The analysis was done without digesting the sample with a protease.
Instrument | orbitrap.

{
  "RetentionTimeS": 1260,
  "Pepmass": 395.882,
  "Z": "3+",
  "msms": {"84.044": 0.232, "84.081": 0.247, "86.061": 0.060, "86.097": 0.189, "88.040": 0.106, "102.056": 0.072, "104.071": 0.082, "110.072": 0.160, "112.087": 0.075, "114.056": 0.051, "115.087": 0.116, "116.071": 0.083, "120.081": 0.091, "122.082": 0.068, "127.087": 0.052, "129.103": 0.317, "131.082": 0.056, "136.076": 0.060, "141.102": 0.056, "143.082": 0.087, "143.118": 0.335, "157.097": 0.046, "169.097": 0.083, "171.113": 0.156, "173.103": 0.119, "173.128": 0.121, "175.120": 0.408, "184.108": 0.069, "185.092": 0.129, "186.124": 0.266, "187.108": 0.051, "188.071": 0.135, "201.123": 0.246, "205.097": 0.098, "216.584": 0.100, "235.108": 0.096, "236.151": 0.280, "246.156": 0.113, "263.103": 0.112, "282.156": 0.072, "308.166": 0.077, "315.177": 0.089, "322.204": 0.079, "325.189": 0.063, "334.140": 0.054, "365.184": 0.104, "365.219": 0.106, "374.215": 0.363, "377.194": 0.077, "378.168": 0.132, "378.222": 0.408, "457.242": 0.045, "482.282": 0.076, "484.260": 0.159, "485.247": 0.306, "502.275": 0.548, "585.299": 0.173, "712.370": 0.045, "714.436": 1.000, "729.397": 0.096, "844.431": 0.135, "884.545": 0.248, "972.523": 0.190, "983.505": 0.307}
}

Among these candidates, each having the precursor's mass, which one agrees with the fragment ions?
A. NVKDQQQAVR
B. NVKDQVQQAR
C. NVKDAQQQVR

B, which is NVKDQVQQAR. b and y ions matched in the spectrum: 6 for A, 9 for B and 5 for C.

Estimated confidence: high, 99%
Annotation: 175.12 -> y1, 246.16 -> y2, 374.22 -> y3, 502.28 -> y4, 729.40 -> y6, 844.43 -> y7, 972.52 -> y8, 457.24 -> b4, 585.30 -> b5, 484.26 -> y4-H2O, 485.25 -> y4-NH3, 712.37 -> y6-NH3, 325.19 -> b3-NH3, 186.12 -> a2, 84.04 -> Q-NH3 immonium, 84.08 -> K-NH3 immonium, 88.04 -> D immonium, 112.09 -> R-NH3 immonium